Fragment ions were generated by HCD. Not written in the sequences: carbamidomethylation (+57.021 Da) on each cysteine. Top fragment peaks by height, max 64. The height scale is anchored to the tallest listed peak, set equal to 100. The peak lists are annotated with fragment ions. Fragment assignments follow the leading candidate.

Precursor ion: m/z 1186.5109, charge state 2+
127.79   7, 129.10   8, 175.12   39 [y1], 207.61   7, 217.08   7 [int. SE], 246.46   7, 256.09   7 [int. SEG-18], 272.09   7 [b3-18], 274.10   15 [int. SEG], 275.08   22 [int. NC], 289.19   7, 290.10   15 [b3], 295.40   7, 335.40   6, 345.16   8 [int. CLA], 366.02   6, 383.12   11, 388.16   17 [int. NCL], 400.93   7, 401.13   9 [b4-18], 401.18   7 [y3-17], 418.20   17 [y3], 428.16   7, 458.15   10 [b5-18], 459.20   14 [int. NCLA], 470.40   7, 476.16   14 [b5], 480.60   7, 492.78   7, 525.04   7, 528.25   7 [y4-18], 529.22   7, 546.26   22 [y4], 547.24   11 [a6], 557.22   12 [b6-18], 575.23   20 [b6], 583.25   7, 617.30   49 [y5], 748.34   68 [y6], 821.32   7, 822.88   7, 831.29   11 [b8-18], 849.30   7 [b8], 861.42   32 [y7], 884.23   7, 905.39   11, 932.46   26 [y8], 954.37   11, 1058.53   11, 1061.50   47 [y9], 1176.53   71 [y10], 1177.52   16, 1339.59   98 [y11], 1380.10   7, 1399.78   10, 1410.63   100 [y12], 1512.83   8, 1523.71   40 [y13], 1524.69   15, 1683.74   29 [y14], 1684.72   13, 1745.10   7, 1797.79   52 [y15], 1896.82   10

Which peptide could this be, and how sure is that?
SDSEGVNCLAYDEAIMAQQDR
Match confidence: 99%
Other contenders: none found

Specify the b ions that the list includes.
b3, b5, b6 and b8.